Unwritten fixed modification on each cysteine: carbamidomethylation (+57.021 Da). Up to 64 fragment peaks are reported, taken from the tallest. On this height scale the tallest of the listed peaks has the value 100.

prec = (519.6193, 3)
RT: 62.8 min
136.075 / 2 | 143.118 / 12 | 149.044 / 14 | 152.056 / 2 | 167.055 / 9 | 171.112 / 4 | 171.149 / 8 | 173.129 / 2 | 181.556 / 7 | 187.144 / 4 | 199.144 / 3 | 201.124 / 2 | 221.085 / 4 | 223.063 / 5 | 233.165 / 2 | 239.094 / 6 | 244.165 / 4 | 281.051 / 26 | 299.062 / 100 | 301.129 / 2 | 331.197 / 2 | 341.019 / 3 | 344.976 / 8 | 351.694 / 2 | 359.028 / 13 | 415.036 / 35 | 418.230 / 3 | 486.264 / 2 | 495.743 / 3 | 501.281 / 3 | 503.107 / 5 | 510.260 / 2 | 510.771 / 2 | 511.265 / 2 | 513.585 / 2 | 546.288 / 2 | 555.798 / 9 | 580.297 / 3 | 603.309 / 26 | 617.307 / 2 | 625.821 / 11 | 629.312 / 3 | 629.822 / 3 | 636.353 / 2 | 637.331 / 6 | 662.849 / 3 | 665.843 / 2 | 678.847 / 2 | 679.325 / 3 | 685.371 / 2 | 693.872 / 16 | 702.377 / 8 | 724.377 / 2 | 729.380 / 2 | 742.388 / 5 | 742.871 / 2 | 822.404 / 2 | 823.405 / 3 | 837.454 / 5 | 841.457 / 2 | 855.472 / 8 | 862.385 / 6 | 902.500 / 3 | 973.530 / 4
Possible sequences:
  GLIYHASLVGQSSPK | 0.99
Mods: none
Molecular formula: C70H113N19O21
Share of listed intensity explained: 27%
Bonds covered: 12 of 14
From protein: Nucleolar protein 58 (Nop58, Q6DFW4)
Residues: 339-353
Organism: Mus musculus
Explained peaks:
ion	m/z
Y immonium	136.075
a2	143.118
b2	171.112
y2	244.165
y3	331.197
y7++	351.694
y4	418.230
y5	546.288
y11++	555.798
y6	603.309
y12++	637.331
y13++	693.872
y7	702.377
b7-H2O	724.377
b7	742.388
b8-H2O	837.454
b8	855.472
y9	902.500
y10	973.530

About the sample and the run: Species: Mus musculus. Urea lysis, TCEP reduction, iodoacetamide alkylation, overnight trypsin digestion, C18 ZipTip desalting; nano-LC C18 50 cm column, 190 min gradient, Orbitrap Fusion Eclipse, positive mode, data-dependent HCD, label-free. Conditions of this sample: strain: immortalized bone-marrow-derived macrophages (iBMDM); material: cells; genotype: wild type; treatment: Pam3CSK4 priming then transfected Kdo2-lipid A (double stimulation); time: 6 h priming then 24 h transfection. Digestion enzyme: trypsin. For these spectra the fragmentation method was HCD.